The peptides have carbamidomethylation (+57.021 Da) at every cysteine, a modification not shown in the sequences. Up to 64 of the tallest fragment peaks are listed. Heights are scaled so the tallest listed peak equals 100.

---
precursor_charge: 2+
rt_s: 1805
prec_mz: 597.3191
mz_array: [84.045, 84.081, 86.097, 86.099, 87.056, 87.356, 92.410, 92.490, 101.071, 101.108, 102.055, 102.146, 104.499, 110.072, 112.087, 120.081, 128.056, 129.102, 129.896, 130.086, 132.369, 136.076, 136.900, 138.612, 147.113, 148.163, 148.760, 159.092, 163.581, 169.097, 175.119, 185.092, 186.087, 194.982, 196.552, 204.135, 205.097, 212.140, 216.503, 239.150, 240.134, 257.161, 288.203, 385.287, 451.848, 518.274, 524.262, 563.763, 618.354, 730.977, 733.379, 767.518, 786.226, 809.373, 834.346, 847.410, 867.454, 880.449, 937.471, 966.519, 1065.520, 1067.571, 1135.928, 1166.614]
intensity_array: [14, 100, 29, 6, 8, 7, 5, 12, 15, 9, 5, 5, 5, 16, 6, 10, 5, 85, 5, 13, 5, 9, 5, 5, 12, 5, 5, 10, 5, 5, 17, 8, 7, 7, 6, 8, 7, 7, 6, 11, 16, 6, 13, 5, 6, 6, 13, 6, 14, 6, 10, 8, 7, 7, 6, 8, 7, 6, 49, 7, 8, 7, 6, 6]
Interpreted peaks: 175.12 (y1+), 618.35 (y6+), 733.38 (y7+), 880.45 (y8+), 937.47 (y9+), 1065.52 (y10+), 257.16 (b2+), 524.26 (y10-H2O++), 239.15 (b2-H2O+), 240.13 (b2-NH3+), 101.11 (a1+), 84.05 (imm. Q-NH3), 84.08 (imm. K-NH3), 86.10 (imm. L/I), 101.07 (imm. Q), 112.09 (imm. R-NH3), 120.08 (imm. F)
Best candidate: KQGFDSLATAR, probability 99%
Mods: none | Molecular formula: C51H84N16O17 | Calculated mass: 1192.6200 Da | Matched intensity: 45% | Source protein: Epoxide hydrolase 1 (LOC115596303, A0A671YVR0) | Protein's organism: Sparus aurata

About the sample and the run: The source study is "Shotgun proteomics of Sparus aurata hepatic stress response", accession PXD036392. Species of origin: Sparus aurata. enzyme=trypsin. Which instrument? Q Exactive.